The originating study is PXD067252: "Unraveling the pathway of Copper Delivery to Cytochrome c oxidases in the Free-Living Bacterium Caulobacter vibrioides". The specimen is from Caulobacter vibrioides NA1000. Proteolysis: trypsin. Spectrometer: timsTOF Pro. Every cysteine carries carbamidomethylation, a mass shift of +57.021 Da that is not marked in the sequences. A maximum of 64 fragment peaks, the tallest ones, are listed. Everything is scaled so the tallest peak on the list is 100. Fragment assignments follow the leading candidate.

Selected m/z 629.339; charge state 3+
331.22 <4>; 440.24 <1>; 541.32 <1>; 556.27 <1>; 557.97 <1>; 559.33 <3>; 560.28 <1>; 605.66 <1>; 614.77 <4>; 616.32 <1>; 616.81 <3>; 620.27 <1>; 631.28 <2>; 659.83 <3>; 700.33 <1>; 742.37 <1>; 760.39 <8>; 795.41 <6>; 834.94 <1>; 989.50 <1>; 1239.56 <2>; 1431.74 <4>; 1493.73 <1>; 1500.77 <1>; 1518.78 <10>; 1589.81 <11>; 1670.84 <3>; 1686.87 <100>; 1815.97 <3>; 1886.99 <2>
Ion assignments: 331.22 [y2], 559.33 [y4], 989.50 [y8], 616.32 [y10^2], 659.83 [y11^2], 1431.74 [y12], 1518.78 [y13], 1589.81 [y14], 795.41 [y14^2], 1686.87 [y15], 605.66 [y16^3], 541.32 [y4-H2O], 1500.77 [y13-H2O]
Possible peptides:
  AKPASLSIELDSDLDRR	almost certain, 99%
PTMs: none
Molecular formula: C79H136N24O29
Theoretical neutral mass: 1884.9905 Da
Explained intensity: 80%
From protein: Orphan antitoxin ParD2 (parD2, Q9A9D4)
Species: Caulobacter vibrioides